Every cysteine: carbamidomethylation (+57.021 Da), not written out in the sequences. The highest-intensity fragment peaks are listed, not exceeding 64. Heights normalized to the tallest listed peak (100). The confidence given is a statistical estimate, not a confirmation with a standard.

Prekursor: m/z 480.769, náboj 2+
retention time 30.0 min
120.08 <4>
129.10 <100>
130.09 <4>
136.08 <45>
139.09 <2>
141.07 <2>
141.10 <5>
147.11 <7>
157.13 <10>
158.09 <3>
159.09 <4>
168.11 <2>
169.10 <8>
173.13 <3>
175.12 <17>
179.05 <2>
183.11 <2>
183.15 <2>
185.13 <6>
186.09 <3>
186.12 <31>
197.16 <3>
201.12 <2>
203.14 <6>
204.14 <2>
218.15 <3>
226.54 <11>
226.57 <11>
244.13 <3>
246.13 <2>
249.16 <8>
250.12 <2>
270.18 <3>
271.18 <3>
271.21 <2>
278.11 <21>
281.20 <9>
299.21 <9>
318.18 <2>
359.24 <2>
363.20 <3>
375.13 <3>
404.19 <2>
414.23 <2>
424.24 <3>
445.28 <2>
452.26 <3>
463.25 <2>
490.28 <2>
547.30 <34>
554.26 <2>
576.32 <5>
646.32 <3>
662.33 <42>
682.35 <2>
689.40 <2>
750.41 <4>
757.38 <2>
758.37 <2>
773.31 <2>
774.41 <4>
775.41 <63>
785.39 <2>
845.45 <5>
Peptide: GKLDGMALR, probability 99%
PTMs: none | Elemental formula: C40H73N13O12S | Backbone bonds with an ion: 7 of 8 | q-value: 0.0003 | Organism: Fervidobacterium changbaicum | Measured neutral mass: 959.523 Da
Explained peaks: 157.13 int AL-CO; 158.09 y1-NH3+; 168.11 b2-H2O+; 169.10 b2-NH3+; 175.12 y1+; 185.13 int AL; 186.12 b2+; 271.18 y2-NH3+; 271.21 a3+; 281.20 b3-H2O+; 299.21 b3+; 359.24 y3+; 375.13 int DGMA; 414.23 b4+; 452.26 y8++; 490.28 y4+; 547.30 y5+; 662.33 y6+; 775.41 y7+

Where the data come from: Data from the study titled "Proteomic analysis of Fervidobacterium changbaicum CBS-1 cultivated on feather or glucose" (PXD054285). Taxonomy: Fervidobacterium changbaicum. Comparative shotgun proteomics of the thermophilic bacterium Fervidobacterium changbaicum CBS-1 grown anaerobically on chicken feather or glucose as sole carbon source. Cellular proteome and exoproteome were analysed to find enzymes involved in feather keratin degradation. Conditions of this sample: strain: CBS-1; genome: CP026721. The enzyme used for digestion was trypsin. The measurements were made on Orbitrap Exploris 480.